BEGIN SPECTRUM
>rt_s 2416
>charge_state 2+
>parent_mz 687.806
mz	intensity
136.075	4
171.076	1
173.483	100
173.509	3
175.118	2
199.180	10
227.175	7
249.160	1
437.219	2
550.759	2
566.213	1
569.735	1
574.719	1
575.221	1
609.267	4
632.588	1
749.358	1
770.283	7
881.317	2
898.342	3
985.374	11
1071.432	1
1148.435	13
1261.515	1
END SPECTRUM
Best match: ILYSQC[Carboxymethyl]GDVM[Dioxidation]R (prob. 0.90)
Formula: C56H91N15O21S2 | Calculated monoisotopic mass: 1373.5955 Da | Explained intensity: 39% | Bonds covered: 8 of 10 | Precursor neutral mass: 1373.597 Da
Annotation:
136.075  imm Y
175.118  y1
199.180  a2
227.175  b2
437.219  y3
566.213  y9-NH3^2
574.719  y9^2
575.221  y9^2+i
609.267  y5
770.283  y6
881.317  y7-NH3
898.342  y7
985.374  y8
1148.435  y9
1261.515  y10

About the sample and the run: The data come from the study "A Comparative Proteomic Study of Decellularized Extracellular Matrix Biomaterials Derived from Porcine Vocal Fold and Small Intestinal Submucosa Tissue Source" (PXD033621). The sample comes from Sus scrofa. Sample details: material: small intestinal submucosa; treatment: decellularized (commercial). The peptides come from proteins digested with trypsin. Spectra from Orbitrap Fusion.